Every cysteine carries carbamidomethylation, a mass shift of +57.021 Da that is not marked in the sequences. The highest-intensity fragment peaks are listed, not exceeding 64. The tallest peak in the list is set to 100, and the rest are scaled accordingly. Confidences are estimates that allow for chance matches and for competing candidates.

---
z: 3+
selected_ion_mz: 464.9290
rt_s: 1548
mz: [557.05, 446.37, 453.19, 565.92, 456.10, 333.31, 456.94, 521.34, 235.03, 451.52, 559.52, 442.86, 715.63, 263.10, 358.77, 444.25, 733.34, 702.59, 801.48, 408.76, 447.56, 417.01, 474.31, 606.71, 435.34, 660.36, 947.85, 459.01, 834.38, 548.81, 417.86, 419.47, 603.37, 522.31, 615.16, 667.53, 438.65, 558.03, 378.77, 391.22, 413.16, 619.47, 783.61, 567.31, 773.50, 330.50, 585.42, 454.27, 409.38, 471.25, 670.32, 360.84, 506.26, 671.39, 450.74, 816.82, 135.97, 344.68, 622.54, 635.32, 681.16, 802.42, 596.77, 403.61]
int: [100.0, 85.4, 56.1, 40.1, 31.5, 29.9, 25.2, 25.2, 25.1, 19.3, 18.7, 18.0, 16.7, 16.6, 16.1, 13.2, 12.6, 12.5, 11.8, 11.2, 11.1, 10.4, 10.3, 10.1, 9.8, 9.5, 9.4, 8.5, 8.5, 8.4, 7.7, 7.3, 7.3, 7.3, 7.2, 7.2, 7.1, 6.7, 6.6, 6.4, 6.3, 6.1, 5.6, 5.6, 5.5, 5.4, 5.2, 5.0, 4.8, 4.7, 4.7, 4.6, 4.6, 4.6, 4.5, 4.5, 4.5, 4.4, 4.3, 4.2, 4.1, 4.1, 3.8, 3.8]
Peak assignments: {"y3+": 333.31, "y4+": 446.37, "y6+": 660.36, "y8++": 444.25, "y10++": 565.92, "b2+": 263.10, "b3+": 391.22, "b4+": 506.26, "b5+": 619.47, "b6+": 733.34, "b7+": 834.38, "b8+": 947.85, "b8++": 474.31, "y8-H2O++": 435.34, "y10-H2O++": 557.05, "b7-H2O++": 408.76, "y5+ or b10++": 559.52, "precursor-H2O+++": 459.01, "y4+ isotope": 447.56}
ID: YVKDLNTLIGEK
Conf.: 99%
Modifications: none | Formula: C63H105N15O20 | Calculated mass: 1391.7660 Da | Matched intensity: 47% | Bonds covered: 8 of 11 | Protein match: 4-hydroxy-3-methylbut-2-enyl diphosphate reductase (ispH, A0A1F2PHE8) | Organism: Acetobacterium wieringae | Precursor neutral mass: 1391.765 Da | Residues the ladder does not order: Y1-V2, G10-K12

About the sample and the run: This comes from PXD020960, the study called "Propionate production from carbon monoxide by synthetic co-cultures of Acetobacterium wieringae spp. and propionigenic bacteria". Species in the dataset: Acetobacterium wieringae and Anaerotignum neopropionicum DSM 3847. Conditions of this sample: strain: Acetobacterium wieringae strain JM + Anaerotignum neopropionicum DSM 3847; material: cell pellet; treatment: carbon monoxide with 20 mM acetate; medium: basal medium with 1 mM formate, 0.1 g/L yeast extract, 20 mM acetate, CO/N2/CO2 (50:30:20) headspace; time: day 4; extract: SDS lysate, in-gel trypsin digest; fraction: gel slice 2. The digesting enzyme was trypsin. Fragmentation: CID; instrument: LTQ Orbitrap. Fragment tolerance: 0.5 m/z.